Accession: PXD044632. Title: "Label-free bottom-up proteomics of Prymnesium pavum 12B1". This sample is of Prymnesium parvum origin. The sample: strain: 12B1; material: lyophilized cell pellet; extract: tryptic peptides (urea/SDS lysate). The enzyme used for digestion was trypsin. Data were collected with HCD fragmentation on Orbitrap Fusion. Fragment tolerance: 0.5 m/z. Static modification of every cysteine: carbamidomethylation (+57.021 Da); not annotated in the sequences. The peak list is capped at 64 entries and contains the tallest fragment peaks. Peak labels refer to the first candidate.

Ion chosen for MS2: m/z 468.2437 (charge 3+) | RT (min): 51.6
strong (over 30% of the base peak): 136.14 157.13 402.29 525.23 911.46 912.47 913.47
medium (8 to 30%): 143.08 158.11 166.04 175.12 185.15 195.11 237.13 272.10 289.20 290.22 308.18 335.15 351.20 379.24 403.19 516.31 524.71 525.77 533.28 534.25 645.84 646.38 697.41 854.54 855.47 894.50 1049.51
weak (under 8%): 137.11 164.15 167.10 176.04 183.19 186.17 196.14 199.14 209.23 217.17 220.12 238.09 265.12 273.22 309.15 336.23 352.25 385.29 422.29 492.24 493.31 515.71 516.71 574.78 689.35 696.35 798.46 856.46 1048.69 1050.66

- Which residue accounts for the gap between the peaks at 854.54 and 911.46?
  Gap of 56.92 observed, consistent with residue mass 57.02 for glycine (G).

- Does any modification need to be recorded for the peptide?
  No, nothing to report.

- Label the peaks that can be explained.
  m/z 136.14: Imm-Y
m/z 157.13: a2+ or y1-H2O+
m/z 175.12: y1+
m/z 185.15: b2+
m/z 272.10: y2-NH3+
m/z 289.20: y2+
m/z 385.29: y3-NH3+
m/z 402.29: y3+
m/z 403.19: y3+ isotope
m/z 525.23: y9++
m/z 533.28: y4+
m/z 689.35: b8-H2O+
m/z 696.35: y5+
m/z 854.54: y7+
m/z 911.46: y8+

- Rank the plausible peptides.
  LAAVHGGTYMLNR
Confidence: very high

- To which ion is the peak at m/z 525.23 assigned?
  m/z 525.23 represents y9++, namely the last 9 residues (HGGTYMLNR), charge 2+.